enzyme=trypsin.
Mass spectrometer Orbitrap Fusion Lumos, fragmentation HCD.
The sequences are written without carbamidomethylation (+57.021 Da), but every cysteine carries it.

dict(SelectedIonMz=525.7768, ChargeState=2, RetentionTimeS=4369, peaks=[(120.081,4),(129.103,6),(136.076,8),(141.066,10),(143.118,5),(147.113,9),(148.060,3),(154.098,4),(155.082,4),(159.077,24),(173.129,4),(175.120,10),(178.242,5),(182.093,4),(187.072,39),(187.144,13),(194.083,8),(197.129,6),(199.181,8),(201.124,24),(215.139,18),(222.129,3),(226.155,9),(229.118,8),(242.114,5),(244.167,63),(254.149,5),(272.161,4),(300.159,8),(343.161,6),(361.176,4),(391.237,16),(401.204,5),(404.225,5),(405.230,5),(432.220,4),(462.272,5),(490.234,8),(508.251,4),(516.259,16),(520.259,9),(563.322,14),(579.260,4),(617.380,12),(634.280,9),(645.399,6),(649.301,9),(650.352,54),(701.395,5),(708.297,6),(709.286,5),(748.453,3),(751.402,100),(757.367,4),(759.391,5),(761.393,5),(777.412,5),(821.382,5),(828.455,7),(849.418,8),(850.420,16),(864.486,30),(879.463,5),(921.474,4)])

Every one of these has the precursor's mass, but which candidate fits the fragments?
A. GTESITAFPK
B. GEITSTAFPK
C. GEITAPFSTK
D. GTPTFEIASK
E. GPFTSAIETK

Candidate B.

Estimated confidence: high
Marked peaks:
ion	m/z
y1	147.113
y2	244.167
y3	391.237
y4	462.272
y5	563.322
y6	650.352
y7	751.402
y8	864.486
b2	187.072
b3	300.159
b4	401.204
y1-H2O	129.103
y2-H2O	226.155
a2	159.077
a3	272.161
int. IT-CO	187.144
int. IT-H2O	197.129
int. IT	215.139
int. TSTA	361.176
immonium F	120.081